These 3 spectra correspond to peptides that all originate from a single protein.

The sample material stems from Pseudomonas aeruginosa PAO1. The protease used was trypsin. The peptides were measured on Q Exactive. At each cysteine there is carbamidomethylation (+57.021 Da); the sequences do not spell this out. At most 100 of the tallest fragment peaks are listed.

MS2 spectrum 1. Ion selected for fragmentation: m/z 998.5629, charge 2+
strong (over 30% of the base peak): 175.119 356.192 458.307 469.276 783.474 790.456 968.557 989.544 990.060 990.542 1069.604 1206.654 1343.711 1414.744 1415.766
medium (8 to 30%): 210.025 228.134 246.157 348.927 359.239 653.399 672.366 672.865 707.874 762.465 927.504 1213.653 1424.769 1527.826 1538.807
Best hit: LNQILAHHTGQPLDVIAR
Probability: 99%
Peaks accounted for:
ion	m/z
y1	175.12
b2	228.13
y2	246.16
b3	356.19
y3	359.24
y4	458.31
b4	469.28
b6	653.40
y12(2+)	672.37
y12(2+) iso1	672.87
y13(2+)	707.87
a7	762.47
y7	783.47
b7	790.46
b8	927.50
y9	968.56
precursor-H2O(2+)	989.54
precursor-NH3(2+)	990.06
y10	1069.60
y11	1206.65
b11	1213.65
y12	1343.71
y13	1414.74
y14	1527.83
b14	1538.81

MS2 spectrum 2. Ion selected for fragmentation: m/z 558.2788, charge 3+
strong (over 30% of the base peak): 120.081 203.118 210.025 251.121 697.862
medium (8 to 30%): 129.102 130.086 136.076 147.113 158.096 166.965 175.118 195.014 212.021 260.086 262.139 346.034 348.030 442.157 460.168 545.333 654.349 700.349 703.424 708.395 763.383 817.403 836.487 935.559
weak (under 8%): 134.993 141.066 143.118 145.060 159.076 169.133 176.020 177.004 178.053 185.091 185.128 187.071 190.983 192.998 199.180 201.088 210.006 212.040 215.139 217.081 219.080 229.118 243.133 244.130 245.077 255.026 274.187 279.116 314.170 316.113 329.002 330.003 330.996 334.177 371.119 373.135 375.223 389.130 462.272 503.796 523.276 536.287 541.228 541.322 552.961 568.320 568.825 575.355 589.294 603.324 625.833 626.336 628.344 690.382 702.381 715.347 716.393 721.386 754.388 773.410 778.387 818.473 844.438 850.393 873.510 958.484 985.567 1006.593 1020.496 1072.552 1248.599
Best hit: FMSGDEAVKYGLIDK
Probability: 99%
Peaks accounted for:
ion	m/z
imm F	120.08
y1-H2O	129.10
y1-NH3	130.09
imm Y	136.08
SG internal	145.06
y1	147.11
EA internal	201.09
DE-CO internal	217.08
MS internal	219.08
ID internal	229.12
y2-H2O	244.13
DE internal	245.08
a2	251.12
SGD internal	260.09
y2	262.14
b2	279.12
DEA internal	316.11
YGL internal	334.18
GDEA internal	373.14
y3	375.22
SGDE internal	389.13
AVKY internal	462.27
y9(2+)	503.80
y5	545.33
y10(2+)	568.32
y10(2+) iso1	568.83
y11(2+)	625.83
y12(2+)	654.35
y6-H2O	690.38
y13(2+)	697.86
y6	708.40
y14-H2O(2+)	754.39
y14(2+)	763.38
y7-H2O	818.47
y7	836.49
y8	935.56
y9	1006.59

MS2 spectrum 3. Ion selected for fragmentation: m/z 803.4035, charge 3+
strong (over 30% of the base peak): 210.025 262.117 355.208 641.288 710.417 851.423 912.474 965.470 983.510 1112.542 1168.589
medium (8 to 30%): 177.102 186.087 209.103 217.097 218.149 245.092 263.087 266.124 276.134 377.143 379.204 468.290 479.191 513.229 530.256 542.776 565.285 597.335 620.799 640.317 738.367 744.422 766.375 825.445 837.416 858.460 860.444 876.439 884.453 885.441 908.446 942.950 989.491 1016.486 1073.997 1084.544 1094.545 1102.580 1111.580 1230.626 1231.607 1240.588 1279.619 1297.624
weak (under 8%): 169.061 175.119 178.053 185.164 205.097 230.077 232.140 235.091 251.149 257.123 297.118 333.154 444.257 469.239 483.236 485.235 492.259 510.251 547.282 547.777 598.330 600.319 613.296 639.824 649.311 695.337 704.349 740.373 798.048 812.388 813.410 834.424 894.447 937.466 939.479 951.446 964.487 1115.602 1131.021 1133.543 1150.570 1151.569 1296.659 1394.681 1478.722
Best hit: MMIHQPLGGFQGQASDIEIHAK
Probability: 99%
Peaks accounted for:
ion	m/z
GF-CO internal	177.10
QG internal	186.09
GF internal	205.10
HA internal	209.10
y2	218.15
a2	235.09
IH internal	251.15
GQA internal	257.12
GGF internal	262.12
b2	263.09
HQ internal	266.12
FQ internal	276.13
GFQ internal	333.15
y3	355.21
y4	468.29
b9(2+)	483.24
a4	485.24
y9(2+)	492.26
MIHQ internal	510.25
b4	513.23
y10-H2O(2+)	547.28
y5	597.34
a5	613.30
b11(2+)	620.80
y12-H2O(2+)	639.82
b5	641.29
b12(2+)	649.31
y6	710.42
y7	825.45
b7	851.42
y17(2+)	884.45
b8	908.45
y8	912.47
a9	937.47
y18-H2O(2+)	939.48
b9	965.47
y9	983.51
a10	1084.54
y10	1111.58
b10	1112.54
y11-H2O	1150.57
y11-NH3	1151.57
y11	1168.59
b11	1240.59
y12	1296.66
b12	1297.62

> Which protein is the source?
ATP-dependent Clp protease proteolytic subunit 1 (clpP1, Q9I2U1).

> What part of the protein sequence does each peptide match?
MMIHQPLGGFQGQASDIEIHAK (136-157), LNQILAHHTGQPLDVIAR (166-183), FMSGDEAVKYGLIDK (190-204).

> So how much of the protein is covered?
55 of 213 residues covered (26%).